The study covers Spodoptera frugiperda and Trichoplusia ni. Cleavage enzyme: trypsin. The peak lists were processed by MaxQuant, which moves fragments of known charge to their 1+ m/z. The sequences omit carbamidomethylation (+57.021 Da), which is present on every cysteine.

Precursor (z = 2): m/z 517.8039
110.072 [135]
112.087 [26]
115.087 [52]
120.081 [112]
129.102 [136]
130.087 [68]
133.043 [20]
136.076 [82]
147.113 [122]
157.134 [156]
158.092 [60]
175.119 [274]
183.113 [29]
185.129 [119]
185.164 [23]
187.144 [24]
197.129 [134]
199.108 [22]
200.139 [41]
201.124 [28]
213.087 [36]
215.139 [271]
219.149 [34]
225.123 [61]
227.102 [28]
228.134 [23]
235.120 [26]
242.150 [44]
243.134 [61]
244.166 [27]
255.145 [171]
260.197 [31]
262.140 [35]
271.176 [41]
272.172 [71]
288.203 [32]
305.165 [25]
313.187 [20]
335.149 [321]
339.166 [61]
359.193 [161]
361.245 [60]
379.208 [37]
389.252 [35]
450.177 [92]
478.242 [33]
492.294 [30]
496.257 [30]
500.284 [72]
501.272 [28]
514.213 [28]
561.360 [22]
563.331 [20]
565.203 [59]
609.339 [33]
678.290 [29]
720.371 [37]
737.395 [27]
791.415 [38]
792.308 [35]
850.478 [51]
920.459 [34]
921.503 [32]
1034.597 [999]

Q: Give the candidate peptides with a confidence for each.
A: {"LALQLHPDK": "confident"}

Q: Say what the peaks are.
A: y1 147.113; y2 262.140; y3 359.193; y4 496.257; y5 609.339; y6 737.395; y7 850.478; b2 185.129; y1-H2O 129.102; y1-NH3 130.087; y4-H2O 478.242; y6-NH3 720.371; a2 157.134; prec 1034.597; internal ALQ 313.187; internal QLH 379.208; internal LQLH 492.294; immonium H 110.072

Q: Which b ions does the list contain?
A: b2.

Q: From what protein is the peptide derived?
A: DnaJ homolog subfamily B member 12 isoform X1 (LOC118278863, A0A9R0F5D1, Spodoptera frugiperda), residues 129 to 137; the same sequence is also encoded elsewhere (other genes: 2).

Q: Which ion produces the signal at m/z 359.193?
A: Identity of m/z 359.193: y3 - the last 3 residues (PDK), charge 1+.